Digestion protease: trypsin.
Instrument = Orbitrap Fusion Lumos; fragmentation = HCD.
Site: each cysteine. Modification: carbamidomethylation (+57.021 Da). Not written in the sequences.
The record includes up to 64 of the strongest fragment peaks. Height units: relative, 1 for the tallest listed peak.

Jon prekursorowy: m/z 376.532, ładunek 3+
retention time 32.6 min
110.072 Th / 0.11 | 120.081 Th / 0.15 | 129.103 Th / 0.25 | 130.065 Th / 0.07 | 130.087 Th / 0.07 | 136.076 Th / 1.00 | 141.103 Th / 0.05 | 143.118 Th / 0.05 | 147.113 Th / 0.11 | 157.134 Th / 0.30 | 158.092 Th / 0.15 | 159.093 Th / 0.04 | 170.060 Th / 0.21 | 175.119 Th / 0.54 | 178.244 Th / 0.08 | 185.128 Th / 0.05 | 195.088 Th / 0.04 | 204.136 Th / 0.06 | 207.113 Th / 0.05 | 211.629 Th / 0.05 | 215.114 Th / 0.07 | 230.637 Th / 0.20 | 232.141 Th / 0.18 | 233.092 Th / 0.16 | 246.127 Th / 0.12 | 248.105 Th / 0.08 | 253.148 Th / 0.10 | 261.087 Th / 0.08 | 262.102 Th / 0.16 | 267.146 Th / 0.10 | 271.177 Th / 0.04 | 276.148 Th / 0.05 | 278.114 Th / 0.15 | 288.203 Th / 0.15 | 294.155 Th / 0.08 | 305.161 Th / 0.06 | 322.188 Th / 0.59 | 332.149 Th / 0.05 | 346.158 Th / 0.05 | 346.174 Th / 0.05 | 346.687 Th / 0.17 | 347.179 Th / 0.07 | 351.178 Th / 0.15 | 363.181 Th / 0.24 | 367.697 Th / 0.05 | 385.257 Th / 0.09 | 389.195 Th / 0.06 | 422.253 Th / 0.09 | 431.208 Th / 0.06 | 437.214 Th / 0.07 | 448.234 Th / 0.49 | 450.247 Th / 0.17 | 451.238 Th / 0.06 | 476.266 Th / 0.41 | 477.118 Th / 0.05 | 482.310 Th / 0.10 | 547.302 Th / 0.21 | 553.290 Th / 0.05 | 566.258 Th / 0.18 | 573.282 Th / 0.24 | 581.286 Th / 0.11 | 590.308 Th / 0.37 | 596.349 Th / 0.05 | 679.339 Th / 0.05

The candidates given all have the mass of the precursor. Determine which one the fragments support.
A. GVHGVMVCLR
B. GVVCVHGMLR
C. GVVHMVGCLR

GVHGVMVCLR, listed as A. Per candidate, the matched b and y ions number 8 for A, 3 for B and 3 for C.

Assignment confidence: 0.99
Fragment matches: 110.072 (imm H); 129.103 (a2); 158.092 (y1-NH3); 175.119 (y1); 271.177 (y2-NH3); 276.148 (b3-H2O); 288.203 (y2); 294.155 (b3); 351.178 (b4); 422.253 (a5); 431.208 (y3-NH3); 448.234 (y3); 450.247 (b5); 547.302 (y4); 553.290 (a6); 581.286 (b6)